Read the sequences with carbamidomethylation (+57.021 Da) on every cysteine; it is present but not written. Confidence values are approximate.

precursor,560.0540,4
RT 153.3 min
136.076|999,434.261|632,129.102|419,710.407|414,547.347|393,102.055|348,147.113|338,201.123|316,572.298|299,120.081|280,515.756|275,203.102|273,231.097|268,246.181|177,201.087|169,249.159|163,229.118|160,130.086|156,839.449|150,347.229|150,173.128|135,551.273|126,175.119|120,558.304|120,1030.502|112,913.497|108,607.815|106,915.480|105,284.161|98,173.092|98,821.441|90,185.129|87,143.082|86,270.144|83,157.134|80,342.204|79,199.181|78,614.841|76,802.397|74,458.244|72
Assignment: TEDKKAEIDILAAEYISTVK (confident, 99%)
Modified residues: none; Elemental formula: C99H165N23O35; Calculated mass: 2236.1838 Da; Matched intensity: 84%; Order not fixed by the main ion series: T1-E2, D3-E7, L11-A13
Ions assigned: y1 (147.11), y2 (246.18), y3 (347.23), y4 (434.26), y5 (547.35), y6 (710.41), y7 (839.45), b2 (231.10), b7 (802.40), b8 (915.48), b8^2 (458.24), b9 (1030.50), b9^2 (515.76), b10^2 (572.30), y1-H2O (129.10), y1-NH3 (130.09), y7-H2O (821.44), a2 (203.10), internal AA (143.08), internal LA-CO (157.13), internal AE-CO (173.09), internal IS-CO (173.13), internal LA (185.13), internal AE (201.09), internal IS (201.12), internal ID (229.12), internal IDI (342.20), E immonium (102.06), Y immonium (136.08)

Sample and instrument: Species: Homo sapiens. Sample details: material: peripheral blood mononuclear cells; treatment: untreated control; extract: nuclear proteins; method: Q Exactive LC-MS/MS. The enzyme used for digestion was trypsin. Which fragmentation method? HCD.